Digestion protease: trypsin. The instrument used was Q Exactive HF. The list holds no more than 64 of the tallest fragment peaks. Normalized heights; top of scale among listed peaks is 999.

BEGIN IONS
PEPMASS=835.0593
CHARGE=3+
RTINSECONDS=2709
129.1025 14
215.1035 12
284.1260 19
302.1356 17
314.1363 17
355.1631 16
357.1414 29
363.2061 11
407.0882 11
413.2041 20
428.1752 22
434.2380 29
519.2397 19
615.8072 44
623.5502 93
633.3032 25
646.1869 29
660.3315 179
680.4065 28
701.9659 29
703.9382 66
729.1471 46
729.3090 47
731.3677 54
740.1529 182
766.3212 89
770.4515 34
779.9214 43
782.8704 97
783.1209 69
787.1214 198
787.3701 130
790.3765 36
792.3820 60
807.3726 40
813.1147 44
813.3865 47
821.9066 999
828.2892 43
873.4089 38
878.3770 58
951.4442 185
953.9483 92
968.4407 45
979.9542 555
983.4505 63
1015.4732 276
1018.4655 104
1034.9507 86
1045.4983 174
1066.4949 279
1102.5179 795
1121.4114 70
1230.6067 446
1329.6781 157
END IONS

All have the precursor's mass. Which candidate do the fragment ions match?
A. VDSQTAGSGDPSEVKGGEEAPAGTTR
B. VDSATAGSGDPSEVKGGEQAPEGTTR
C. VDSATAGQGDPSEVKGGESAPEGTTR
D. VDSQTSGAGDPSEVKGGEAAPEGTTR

B.

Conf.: 99%
Explained peaks: 215.1035 = b2 | 284.1260 = b3-18 | 302.1356 = b3 | 314.1363 = internal-PSE | 355.1631 = b4-18 | 357.1414 = internal-SGDP | 413.2041 = internal-PSEV | 434.2380 = y4 | 615.8072 = y12^2+ | 660.3315 = y6 | 731.3677 = y7 | 813.3865 = y16-17^2+ | 821.9066 = y16^2+ | 878.3770 = b19-17^2+ | 951.4442 = y19^2+ | 979.9542 = y20^2+ | 1015.4732 = y21^2+ | 1045.4983 = y10 | 1102.5179 = y11 | 1230.6067 = y12 | 1329.6781 = y13